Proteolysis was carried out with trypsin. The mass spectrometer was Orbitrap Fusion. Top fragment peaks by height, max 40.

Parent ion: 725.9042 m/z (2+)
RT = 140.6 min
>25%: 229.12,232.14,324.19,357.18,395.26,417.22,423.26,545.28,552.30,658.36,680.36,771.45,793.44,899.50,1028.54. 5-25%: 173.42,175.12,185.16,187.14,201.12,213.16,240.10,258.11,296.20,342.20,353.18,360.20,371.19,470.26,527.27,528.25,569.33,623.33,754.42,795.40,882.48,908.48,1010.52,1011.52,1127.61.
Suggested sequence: [-17.0265]-QVIVEQLLQGQGR
Confidence: very high, 99%
Mass error: -0.1 ppm | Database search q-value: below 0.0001 | From protein: Peptide ABC transporter substrate-binding protein (WMQ36_08105, A0ABV1D761) | Position in protein: 345-357 | Neutral mass: 1449.794 Da | Order taken from the database: Q1-I3
Peaks accounted for: 175.12 y1 | 185.16 internal VI-CO | 201.12 internal VE-CO | 213.16 internal VI | 229.12 internal VE | 232.14 y2 | 240.10 internal EQ-H2O | 258.11 internal EQ | 296.20 a3 | 324.19 b3 | 342.20 internal IVE | 353.18 internal EQL-H2O | 357.18 internal VEQ | 360.20 y3 | 371.19 internal EQL | 395.26 a4 | 417.22 y4 | 423.26 b4 | 470.26 internal IVEQ | 528.25 y5-NH3 | 545.28 y5 | 552.30 b5 | 658.36 y6 | 680.36 b6 | 754.42 y7-NH3 | 771.45 y7 | 793.44 b7 | 882.48 y8-NH3 | 899.50 y8 | 1011.52 y9-NH3 | 1028.54 y9 | 1127.61 y10